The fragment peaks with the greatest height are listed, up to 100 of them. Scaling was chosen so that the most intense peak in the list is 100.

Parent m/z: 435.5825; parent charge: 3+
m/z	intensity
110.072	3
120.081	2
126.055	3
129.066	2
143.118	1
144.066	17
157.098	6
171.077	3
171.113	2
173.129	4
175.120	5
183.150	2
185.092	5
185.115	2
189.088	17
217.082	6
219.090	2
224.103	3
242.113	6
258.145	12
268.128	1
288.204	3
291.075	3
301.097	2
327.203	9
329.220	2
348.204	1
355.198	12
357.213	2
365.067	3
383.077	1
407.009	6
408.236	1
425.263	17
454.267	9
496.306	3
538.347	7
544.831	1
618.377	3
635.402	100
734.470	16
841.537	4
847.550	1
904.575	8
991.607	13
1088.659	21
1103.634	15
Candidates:
1. DTPSGLVPLHLR (prob. 99%)
Modifications: none; Chemical formula: C58H97N17O17; Mass error: +0.6 ppm; Intensity explained: 78%; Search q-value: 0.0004; Species: Homo sapiens; Precursor neutral mass: 1303.726 Da; Order taken from the database: D1-T2
Peaks accounted for: 110.07 immonium H, 143.12 internal GL-CO, 157.10 internal PS-CO, 171.11 internal GL, 175.12 y1, 185.09 internal PS, 189.09 a2, 217.08 b2, 224.10 internal PSG-H2O, 242.11 internal PSG, 258.15 internal SGL, 288.20 y2, 348.20 internal PLH, 355.20 internal PSGL, 357.21 internal SGLV, 408.24 y3-NH3, 425.26 y3, 454.27 internal PSGLV, 496.31 y9²⁺, 538.35 y4, 544.83 y10²⁺, 618.38 y5-NH3, 635.40 y5, 734.47 y6, 847.55 y7, 904.58 y8, 991.61 y9, 1088.66 y10

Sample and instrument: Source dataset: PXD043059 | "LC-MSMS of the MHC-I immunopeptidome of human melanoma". Sample from Homo sapiens. The sample: extract: MHC class I immunoprecipitated peptides. Digestion: none; peptides measured without protease treatment. Data were collected on orbitrap.